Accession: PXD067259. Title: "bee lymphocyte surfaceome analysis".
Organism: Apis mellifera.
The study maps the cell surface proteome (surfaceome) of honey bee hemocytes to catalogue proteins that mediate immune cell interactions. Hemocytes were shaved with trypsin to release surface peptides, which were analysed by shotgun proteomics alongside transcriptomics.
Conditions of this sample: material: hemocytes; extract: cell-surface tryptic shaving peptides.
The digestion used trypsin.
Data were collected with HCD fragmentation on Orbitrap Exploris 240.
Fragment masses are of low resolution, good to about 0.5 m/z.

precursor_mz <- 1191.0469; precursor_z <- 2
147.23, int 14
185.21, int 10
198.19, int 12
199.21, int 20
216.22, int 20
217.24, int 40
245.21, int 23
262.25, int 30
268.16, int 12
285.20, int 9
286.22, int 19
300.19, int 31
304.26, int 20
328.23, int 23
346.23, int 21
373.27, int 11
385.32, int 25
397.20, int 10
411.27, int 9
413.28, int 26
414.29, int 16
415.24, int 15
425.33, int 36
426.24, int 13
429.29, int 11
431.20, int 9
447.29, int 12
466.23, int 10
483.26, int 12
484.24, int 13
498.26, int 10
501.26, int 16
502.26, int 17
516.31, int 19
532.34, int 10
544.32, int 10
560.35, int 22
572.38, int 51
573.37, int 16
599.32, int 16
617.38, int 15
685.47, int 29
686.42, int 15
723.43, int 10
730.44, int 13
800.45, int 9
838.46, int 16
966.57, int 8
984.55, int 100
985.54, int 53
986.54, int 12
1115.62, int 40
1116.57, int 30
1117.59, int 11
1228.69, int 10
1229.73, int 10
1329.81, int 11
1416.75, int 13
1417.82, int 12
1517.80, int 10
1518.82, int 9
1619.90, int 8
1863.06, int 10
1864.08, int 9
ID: QSSESPFTTSTIMPSDIFYDK
P(correct): 0.99
Molecular formula: C105H157N23O38S
Theoretical neutral mass: 2380.0781 Da
Mass error: +0.5 ppm
Matched intensity: 59%
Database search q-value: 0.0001
Species: Apis mellifera
Observed mass: 2380.079 Da
What each peak is: 984.55 (y8) | 985.54 (y8 isotope) | 572.38 (y4) | 1115.62 (y9) | 425.33 (y3) | 262.25 (y2) | 1116.57 (y9 isotope) | 685.47 (y5) | 245.21 (y2-NH3) | 199.21 (b2-NH3) | 216.22 (b2) | 286.22 (b3-NH3) | 502.26 (b5-NH3) | 501.26 (b5-H2O) | 599.32 (b6-NH3) | 573.37 (y4 isotope) | 686.42 (y5 isotope) | 147.23 (y1) | 426.24 (y3 isotope) | 1416.75 (y12) | 198.19 (b2-H2O) | 1417.82 (y12 isotope) | 1329.81 (y11) | 1517.80 (y13) | 1228.69 (y10) | 1863.06 (y16) | 1229.73 (y10 isotope) | 800.45 (y6) | 1518.82 (y13 isotope) | 285.20 (b3-H2O) | 1864.08 (y16 isotope) | 966.57 (y8-H2O or y17-H2O++)